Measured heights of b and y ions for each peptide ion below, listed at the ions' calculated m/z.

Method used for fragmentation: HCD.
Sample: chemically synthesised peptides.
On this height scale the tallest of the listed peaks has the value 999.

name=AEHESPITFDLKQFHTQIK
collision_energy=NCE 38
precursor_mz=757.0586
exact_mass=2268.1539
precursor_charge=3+
Ion m/z    Abundance  Ion
147.113    509        y1
201.087    50         b2
260.197    410        y2
326.140    120        b6²⁺
338.146    999        b3
388.255    140        y3
433.206    40         b8²⁺
467.188    549        b4
489.303    370        y4
554.221    599        b5
626.362    330        y5
651.273    140        b6
764.357    180        b7
773.430    310        y6
858.478    50         y14²⁺
865.405    50         b8
901.489    300        y7
1029.584   180        y8
1127.500   120        b10
1142.668   130        y9
1257.695   120        y10
1404.763   60         y11

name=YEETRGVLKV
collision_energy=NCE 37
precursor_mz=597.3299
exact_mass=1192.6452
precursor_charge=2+
Ion m/z    Abundance  Ion
118.086    80         y1
246.181    709        y2
293.113    430        b2
359.265    80         y3
368.667    50         b6²⁺
386.756    20         y7²⁺
418.201    30         b7²⁺
422.156    50         b3
451.277    30         y8²⁺
515.355    10         y5
515.798    50         y9²⁺
523.203    10         b4
538.790    40         b9²⁺
671.456    30         y6
679.305    120        b5
736.326    200        b6
772.504    190        y7
835.394    809        b7
901.547    450        y8
948.479    999        b8
1030.589   250        y9
1076.573   120        b9

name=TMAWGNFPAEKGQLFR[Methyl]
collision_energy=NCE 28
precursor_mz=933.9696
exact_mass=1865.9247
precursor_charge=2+
Ion m/z    Abundance  Ion
189.135    50         y1
233.095    90         b2
304.133    200        b3
490.212    50         b4
530.301    80         y9²⁺
547.233    40         b5
603.835    40         y10²⁺
634.367    130        y5
689.367    250        y12²⁺
762.462    110        y6
782.407    360        y13²⁺
808.345    110        b7
817.926    360        y14²⁺
1059.595   999        y9
1206.663   180        y10
1320.706   100        y11
1377.727   340        y12
1634.844   30         y14

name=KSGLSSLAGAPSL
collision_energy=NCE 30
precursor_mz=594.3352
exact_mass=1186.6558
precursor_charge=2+
Ion m/z    Abundance  Ion
132.102    30         y1
219.134    80         y2
316.187    999        y3
386.240    20         b4
387.224    30         y4
401.227    20         b9²⁺
436.745    20         b10²⁺
485.272    20         b11²⁺
515.282    10         y6
673.388    30         b7
744.425    40         b8
801.446    50         b9
872.484    370        b10
1056.568   10         b12

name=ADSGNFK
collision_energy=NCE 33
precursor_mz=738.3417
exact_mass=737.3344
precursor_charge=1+
Ion m/z    Abundance  Ion
147.113    220        y1
187.071    110        b2
274.103    100        b3
294.181    659        y2
331.125    50         b4
408.224    230        y3
445.168    300        b5
465.246    230        y4
552.278    999        y5
592.236    220        b6
667.305    100        y6

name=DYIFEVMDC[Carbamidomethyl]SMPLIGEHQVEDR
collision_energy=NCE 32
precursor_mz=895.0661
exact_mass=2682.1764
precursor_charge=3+
Ion m/z    Abundance  Ion
175.119    140        y1
279.098    759        b2
290.146    110        y2
392.182    370        b3
419.188    80         y3
485.223    20         y8²⁺
518.257    90         y4
539.250    70         b4
541.765    70         y9²⁺
598.307    20         y10²⁺
646.315    90         y5
646.833    450        y11²⁺
668.293    90         b5
712.354    70         y12²⁺
755.870    60         y13²⁺
767.361    40         b6
783.374    210        y6
835.885    120        y14²⁺
893.398    130        y15²⁺
912.417    80         y7
958.919    170        y16²⁺
969.438    659        y8
1008.453   110        y17²⁺
1072.974   50         y18²⁺
1082.522   210        y9
1146.508   90         y19²⁺
1195.607   80         y10
1292.659   999        y11
1423.700   80         y12
1510.732   70         y13
1670.762   30         y14
1785.789   30         y15

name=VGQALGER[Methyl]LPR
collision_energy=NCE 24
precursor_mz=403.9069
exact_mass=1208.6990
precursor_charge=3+
Ion m/z    Abundance  Ion
157.097    40         b2
278.190    10         y4²⁺
285.156    20         b3
371.222    50         y6²⁺
427.764    70         y7²⁺
463.283    230        y8²⁺
518.301    10         b10²⁺
527.312    280        y9²⁺
555.823    999        y10²⁺